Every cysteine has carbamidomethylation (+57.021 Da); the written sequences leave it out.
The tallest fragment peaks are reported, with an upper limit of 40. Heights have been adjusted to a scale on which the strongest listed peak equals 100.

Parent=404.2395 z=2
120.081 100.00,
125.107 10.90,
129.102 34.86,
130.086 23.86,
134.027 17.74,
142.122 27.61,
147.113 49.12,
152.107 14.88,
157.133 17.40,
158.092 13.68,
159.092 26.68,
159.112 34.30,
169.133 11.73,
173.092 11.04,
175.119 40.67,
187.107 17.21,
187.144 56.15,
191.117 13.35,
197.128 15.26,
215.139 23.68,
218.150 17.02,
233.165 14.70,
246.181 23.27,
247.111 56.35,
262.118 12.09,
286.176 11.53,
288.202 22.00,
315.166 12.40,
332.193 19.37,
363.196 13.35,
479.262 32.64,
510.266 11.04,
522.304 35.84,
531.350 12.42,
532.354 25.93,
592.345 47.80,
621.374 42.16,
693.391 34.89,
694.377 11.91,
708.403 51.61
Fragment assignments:
120.081,immonium F
158.092,y1-NH3+
159.112,a2+
175.119,y1+
187.107,b2+
286.176,b3+
288.202,y2+
522.304,y4+
621.374,y5+
708.403,y6+
Top candidate: VSVSFIR
Confidence: 98%
Not ruled out: none found
Mods: none; Formula: C37H62N10O10; Error: -0.7 ppm; Bonds covered: 5 of 6; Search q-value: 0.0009; Protein: Unconventional myosin-Va (MYO5A, Q9Y4I1); Location: 1796-1802

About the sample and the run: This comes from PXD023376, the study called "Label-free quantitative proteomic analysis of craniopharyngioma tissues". The sample was sourced from Homo sapiens. Conditions of this sample: material: tumor tissue; clinical group: papillary craniopharyngioma. Peptides were generated by digestion with trypsin. Measured on Q Exactive Plus (HCD).